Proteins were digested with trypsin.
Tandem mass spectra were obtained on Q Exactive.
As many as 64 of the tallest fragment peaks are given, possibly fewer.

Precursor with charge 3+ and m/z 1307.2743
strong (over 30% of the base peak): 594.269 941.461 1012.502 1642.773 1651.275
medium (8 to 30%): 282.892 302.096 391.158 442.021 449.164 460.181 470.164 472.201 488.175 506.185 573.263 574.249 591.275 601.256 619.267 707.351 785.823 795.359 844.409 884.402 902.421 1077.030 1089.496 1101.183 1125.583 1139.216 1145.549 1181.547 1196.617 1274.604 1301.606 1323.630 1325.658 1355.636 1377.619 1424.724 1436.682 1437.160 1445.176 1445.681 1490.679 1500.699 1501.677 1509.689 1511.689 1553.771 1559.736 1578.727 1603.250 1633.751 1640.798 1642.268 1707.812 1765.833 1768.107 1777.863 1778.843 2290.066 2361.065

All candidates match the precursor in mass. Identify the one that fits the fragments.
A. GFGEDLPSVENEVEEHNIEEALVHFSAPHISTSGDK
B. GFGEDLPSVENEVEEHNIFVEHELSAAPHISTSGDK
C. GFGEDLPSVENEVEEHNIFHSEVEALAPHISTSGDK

The answer is C.

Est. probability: 0.99
Peak assignments: [(941.461, "y9"), (1651.275, "y30^2"), (1642.773, "y30-H2O^2 iso1"), (594.269, "y6"), (1012.502, "y10"), (619.267, "b6"), (591.275, "a6"), (488.175, "b5-H2O"), (302.096, "int GED"), (1445.681, "y26^2 iso1"), (506.185, "b5"), (707.351, "y7"), (1642.268, "y30-H2O^2"), (1325.658, "y13"), (1640.798, "y16"), (1196.617, "y12"), (1509.689, "y27^2"), (1323.630, "y24^2"), (1777.863, "y17"), (1553.771, "y15"), (1125.583, "y11"), (844.409, "y8"), (601.256, "b6-H2O"), (884.402, "b9-H2O"), (1500.699, "y27-H2O^2"), (1445.176, "y26^2"), (1707.812, "y31^2"), (902.421, "b9"), (472.201, "int VENE"), (1424.724, "y14"), (449.164, "int FGED"), (1301.606, "prec-NH3^3"), (391.158, "b4")]